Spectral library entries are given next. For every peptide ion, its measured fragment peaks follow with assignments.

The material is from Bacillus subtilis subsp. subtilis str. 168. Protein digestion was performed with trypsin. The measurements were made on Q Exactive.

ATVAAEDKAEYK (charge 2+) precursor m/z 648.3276
100.076 8
108.607 2
127.087 6
129.103 23 <y1-H2O+>
130.087 15 <y1-NH3+>
136.076 8 <immonium Y>
143.082 4 <internal AA>
143.118 7 <internal VA-CO>
145.098 26 <a2+>
147.113 25 <y1+>
147.640 3
155.082 9 <b2-H2O+>
171.114 12 <internal VA>
173.093 41 <b2+>
173.128 14 <internal TV-CO>
201.087 3 <internal AE>
201.124 6 <internal TV>
204.134 16
206.139 4
209.129 3
211.759 4
213.087 4
226.156 4
248.160 3
254.150 73 <b3-H2O+>
272.161 21 <b3+>
292.167 4 <y2-H2O+>
297.159 4
310.176 29 <y2+>
312.156 21
315.203 3 <a4+>
317.218 9
318.221 16
330.167 8
331.170 19
343.197 11 <b4+>
386.239 2
387.154 2 <internal AAED>
396.220 3 <b5-H2O+>
421.208 3 <y3-H2O+>
426.202 3
444.208 5 <internal AEDK>
477.233 7 <y8++>
510.258 12 <y4+>
515.244 3
613.312 8
630.368 11
638.351 13 <y5+>
639.329 6 <precursor-H2O++>
644.292 6
715.325 8
753.374 12 <y6+>
807.351 5
878.381 7
882.423 25 <y7+>
953.458 54 <y8+>
986.489 6 <b10+>
1024.496 100 <y9+>
1123.562 47 <y10+>
Confidence: secure

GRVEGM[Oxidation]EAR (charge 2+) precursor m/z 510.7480
112.087 2 <immonium R-NH3>
115.087 2
129.103 2
155.082 1
158.093 5 <y1-NH3+>
175.119 12 <y1+>
197.104 13 <b2-NH3+>
210.607 4
214.130 4 <b2+>
229.130 2 <y2-NH3+>
246.156 32 <y2+>
268.178 1
285.203 2 <a3+>
296.172 2 <b3-NH3+>
375.200 1 <y3+>
414.245 1 <a4+>
429.229 2
442.241 4 <b4+>
465.235 4
465.744 2
515.258 4 <y5-CH4SO+>
579.253 2 <y5+>
582.299 2 <b6-CH4SO+>
644.301 2 <y6-CH4SO+>
683.352 3
708.299 1 <y6+>
711.343 10 <b7-CH4SO+>
743.365 5 <y7-CH4SO+>
747.357 1
754.385 1
775.337 4 <b7+>
782.377 2 <b8-CH4SO+>
807.367 1 <y7+>
870.455 9
956.492 100
1002.478 2
1020.491 45 <precursor+>
Confidence: secure

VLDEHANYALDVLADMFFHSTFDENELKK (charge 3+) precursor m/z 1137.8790
110.072 28 <immonium H>
120.081 14 <immonium F>
129.102 46 <y1-H2O+>
130.086 5 <y1-NH3+>
147.113 13 <y1+>
175.119 4
185.165 9 <a2+>
201.124 3 <internal LD-CO>
213.160 6 <b2+>
229.118 4 <internal LD>
242.186 5 <internal LK>
244.094 4 <internal EN>
267.109 5 <internal EH>
270.109 6
275.208 19 <y2+>
276.134 4
288.118 7
300.157 8 <internal ALD>
328.187 10 <b3+>
332.230 6
388.294 9 <y3+>
399.223 4 <internal ALDV>
453.175 3 <internal DEHA>
566.294 11 <a5+>
594.290 18 <b5+>
631.378 4 <y5+>
637.330 5 <a6+>
665.325 20 <b6+>
670.824 5 <b12++>
748.370 4
760.417 11 <y6+>
779.366 10 <b7+>
820.406 4 <b15++>
942.430 16 <b8+>
1013.461 13 <b9+>
1022.513 4 <y8+>
1023.495 4
1067.488 5
1123.570 9 <y9+>
1126.543 8 <b10+>
1143.536 4 <y19++>
1210.592 28 <y10+>
1241.585 28 <b11+>
1326.606 4 <b23++>
1340.639 12 <b12+>
1347.650 20 <y11+>
1374.643 9
1409.665 14 <y24++>
1410.187 8
1411.144 4
1482.806 6
1494.713 10 <y12+>
1512.680 4 <b26++>
1513.156 5
1641.792 3 <y13+>
1772.833 10 <y14+>
1887.835 6 <y15+>
2171.047 6 <y18+>
2470.198 9 <y21+>
2683.304 6
2955.389 14 <y25+>
3392.601 8
3394.552 11
3411.605 100 <precursor+>
Confidence: secure